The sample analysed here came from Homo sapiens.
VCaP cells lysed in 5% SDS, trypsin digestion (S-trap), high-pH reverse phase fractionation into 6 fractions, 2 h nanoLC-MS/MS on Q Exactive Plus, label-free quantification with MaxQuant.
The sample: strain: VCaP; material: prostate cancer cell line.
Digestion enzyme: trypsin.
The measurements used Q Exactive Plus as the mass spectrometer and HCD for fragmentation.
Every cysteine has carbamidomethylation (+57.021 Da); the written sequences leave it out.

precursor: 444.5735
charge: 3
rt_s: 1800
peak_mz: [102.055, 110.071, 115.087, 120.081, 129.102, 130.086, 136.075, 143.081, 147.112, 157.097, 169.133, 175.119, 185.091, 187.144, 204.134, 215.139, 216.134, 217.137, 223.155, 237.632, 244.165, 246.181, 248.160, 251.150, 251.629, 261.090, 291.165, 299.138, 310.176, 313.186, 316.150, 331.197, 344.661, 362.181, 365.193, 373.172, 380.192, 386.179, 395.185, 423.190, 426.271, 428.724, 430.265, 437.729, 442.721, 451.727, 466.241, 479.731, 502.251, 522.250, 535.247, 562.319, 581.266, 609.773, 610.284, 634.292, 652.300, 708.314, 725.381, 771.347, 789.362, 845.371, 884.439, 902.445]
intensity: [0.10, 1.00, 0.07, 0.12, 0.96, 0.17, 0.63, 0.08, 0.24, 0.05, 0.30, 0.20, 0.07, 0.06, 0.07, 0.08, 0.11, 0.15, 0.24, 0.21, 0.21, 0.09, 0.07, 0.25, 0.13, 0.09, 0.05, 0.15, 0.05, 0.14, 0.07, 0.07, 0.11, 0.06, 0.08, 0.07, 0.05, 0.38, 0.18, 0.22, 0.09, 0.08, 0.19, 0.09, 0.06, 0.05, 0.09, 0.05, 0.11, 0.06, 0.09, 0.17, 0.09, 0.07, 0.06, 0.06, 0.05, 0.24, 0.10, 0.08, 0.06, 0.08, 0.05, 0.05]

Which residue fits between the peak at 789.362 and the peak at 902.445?
Gap: 113.083 | Match: leucine or isoleucine (L/I) | Residue mass: 113.084

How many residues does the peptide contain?
13 residues.

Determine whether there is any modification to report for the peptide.
No.

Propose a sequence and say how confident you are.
{"HLGGHEGTIPSKV": 0.99}

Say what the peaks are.
102.055 → immonium E
110.071 → immonium H
223.155 → a2
246.181 → y2
251.150 → b2
251.629 → b5 2+
313.186 → internal PSK
316.150 → b6 2+
344.661 → b7 2+
365.193 → b4
386.179 → b8-H2O 2+
395.185 → b8 2+
426.271 → internal IPSK
430.265 → y4
442.721 → b9-H2O 2+
451.727 → b9 2+
502.251 → b5
771.347 → b8-H2O
789.362 → b8
884.439 → b9-H2O
902.445 → b9
Likely interfering peptide: LMELHGEGSSSGK [z=3] - y1 147.112, y2 204.134, y3 291.165, y6 522.250, y8 708.314, y9 845.371